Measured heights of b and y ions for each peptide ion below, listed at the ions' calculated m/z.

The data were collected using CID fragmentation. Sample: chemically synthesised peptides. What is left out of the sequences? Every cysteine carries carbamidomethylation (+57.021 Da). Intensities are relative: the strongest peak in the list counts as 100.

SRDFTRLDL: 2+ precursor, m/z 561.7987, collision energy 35
244.140 4 b2
247.129 1 y2
359.167 10 b3
360.213 1 y3
382.719 14 y6²⁺
438.738 5 b7²⁺
496.251 100 b8²⁺
607.283 2 b5
617.362 2 y5
764.430 11 y6
879.457 10 y7

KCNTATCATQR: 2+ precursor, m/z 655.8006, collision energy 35
289.133 5 b2
303.178 14 y2
404.225 22 y3
475.262 27 y4
504.223 11 b4
511.738 8 y9²⁺
575.261 19 b5
591.753 59 y10²⁺
635.293 54 y5
676.308 5 b6
736.341 100 y6
807.378 86 y7
836.339 8 b7
907.376 5 b8
908.425 49 y8
1022.468 81 y9
1136.482 5 b10
1182.499 86 y10

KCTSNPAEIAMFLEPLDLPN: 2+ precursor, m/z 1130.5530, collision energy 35
343.198 3 y3
536.758 2 b10²⁺
571.309 1 y5
591.255 5 b5
668.361 47 y6
732.355 2 b13²⁺
759.345 5 b7
796.876 2 b14²⁺
797.404 34 y7
845.402 2 b15²⁺
888.388 22 b8
901.944 3 b16²⁺
910.488 13 y8
959.458 31 b17²⁺
1001.472 57 b9
1016.000 46 b18²⁺
1057.556 31 y9
1064.526 17 b19²⁺
1072.509 40 b10
1188.597 15 y10
1203.550 61 b11
1259.634 16 y11
1350.618 47 b12
1372.718 6 y12
1463.702 83 b13
1501.761 3 y13
1572.798 1 y14
1592.745 100 b14
1669.851 7 y15
1689.797 1 b15
1802.882 8 b16
1917.908 12 b17

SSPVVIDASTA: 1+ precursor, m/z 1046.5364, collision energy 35
371.193 4 b4
464.199 2 y5
470.261 12 b5
577.283 15 y6
583.345 21 b6
676.351 8 y7
698.372 21 b7
769.409 100 b8
856.441 79 b9
872.472 48 y9
957.489 75 b10
959.504 6 y10

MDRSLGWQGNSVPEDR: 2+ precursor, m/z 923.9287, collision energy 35
290.146 7 y2
403.176 3 b3
487.729 1 b8²⁺
516.241 17 y4
603.292 2 b5
615.310 4 y5
616.777 1 b11²⁺
660.313 2 b6
666.312 2 b12²⁺
702.342 4 y6
779.359 1 b14²⁺
800.895 100 y14²⁺
816.385 3 y7
836.873 2 b15²⁺
846.393 4 b7
858.408 3 y15²⁺
873.406 8 y8
974.451 3 b8
1001.465 3 y9
1031.473 1 b9
1145.516 3 b10
1187.544 2 y10
1232.548 4 b11
1244.565 6 y11
1331.616 16 b12
1357.650 2 y12
1428.669 1 b13
1444.682 6 y13
1557.711 15 b14
1672.738 27 b15

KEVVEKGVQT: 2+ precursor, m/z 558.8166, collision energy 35
248.124 12 y2
258.145 33 b2
347.193 20 y3
357.213 41 b3
385.724 6 b7²⁺
430.248 2 y8²⁺
435.258 8 b8²⁺
456.282 63 b4
494.769 16 y9²⁺
499.287 57 b9²⁺
532.309 75 y5
585.324 80 b5
661.352 61 y6
713.419 24 b6
760.420 51 y7
770.441 6 b7
859.488 100 y8
869.509 63 b8
988.531 65 y9

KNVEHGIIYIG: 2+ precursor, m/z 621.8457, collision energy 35
352.187 3 y3
389.714 1 b7²⁺
446.256 8 b8²⁺
465.271 2 y4
471.256 5 b4
527.788 41 b9²⁺
557.798 3 y10²⁺
578.355 2 y5
584.330 100 b10²⁺
608.315 5 b5
665.337 1 b6
772.435 2 y7
778.421 9 b7
891.505 17 b8
1054.568 9 b9
1114.589 3 y10

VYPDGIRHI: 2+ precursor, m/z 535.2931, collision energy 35
263.139 5 b2
298.187 1 y5²⁺
404.227 100 y7²⁺
425.262 1 y3
469.746 6 b8²⁺
485.759 6 y8²⁺
595.367 5 y5
710.394 2 y6
807.447 25 y7

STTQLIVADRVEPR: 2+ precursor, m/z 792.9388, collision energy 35
272.172 40 y2
401.214 2 y3
500.283 6 y4
527.804 2 y9²⁺
531.277 4 b5
584.346 2 y10²⁺
644.361 4 b6
648.375 1 y11²⁺
656.384 47 y5
657.357 12 b12²⁺
698.899 4 y12²⁺
743.430 4 b7
749.423 2 y13²⁺
771.411 13 y6
814.467 2 b8
842.448 1 y7
929.494 4 b9
941.516 2 y8
1085.595 4 b10
1184.663 4 b11
1295.743 3 y11
1313.706 100 b12
1410.759 2 b13

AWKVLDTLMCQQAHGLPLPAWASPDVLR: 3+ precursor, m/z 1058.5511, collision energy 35
379.214 1 y7²⁺
386.219 3 b3
387.271 8 y3
485.287 14 b4
556.298 6 y10²⁺
598.371 10 b5
599.351 10 y5
661.367 4 y12²⁺
673.833 1 b11²⁺
686.383 12 y6
713.398 24 b6
717.909 2 y13²⁺
737.863 1 b12²⁺
746.420 2 y14²⁺
757.420 14 y7
814.446 10 b7
841.911 10 b14²⁺
850.468 5 y16²⁺
870.421 7 b15²⁺
914.497 3 y17²⁺
927.530 87 b8
943.500 16 y8
975.490 9 b17²⁺
978.526 7 y18²⁺
1014.537 7 y9
1032.032 36 b18²⁺
1080.558 2 b19²⁺
1111.589 66 y10
1116.077 11 b20²⁺
1124.062 39 y20²⁺
1180.604 31 y21²⁺
1209.116 5 b21²⁺
1218.601 5 b10
1224.674 7 y11
1231.128 89 y22²⁺
1244.635 8 b22²⁺
1288.151 4 b23²⁺
1288.641 63 y23²⁺
1321.726 100 y12
1336.677 8 b24²⁺
1345.183 85 y24²⁺
1346.660 69 b11
1394.717 72 y25²⁺
1434.810 3 y13
1458.765 8 y26²⁺
1474.718 3 b12
1491.832 13 y14
1500.267 2 b27²⁺
1545.755 4 b13
1628.891 3 y15
1699.928 2 y16
1852.920 5 b16

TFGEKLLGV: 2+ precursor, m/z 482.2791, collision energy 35
175.108 8 y2
249.123 30 b2
288.192 3 y3
306.145 2 b3
401.276 2 y4
423.740 14 b8²⁺
431.755 4 y8²⁺
435.187 4 b4
529.371 5 y5
563.282 1 b5
658.413 3 y6
676.366 5 b6
715.435 100 y7
789.451 21 b7
846.472 6 b8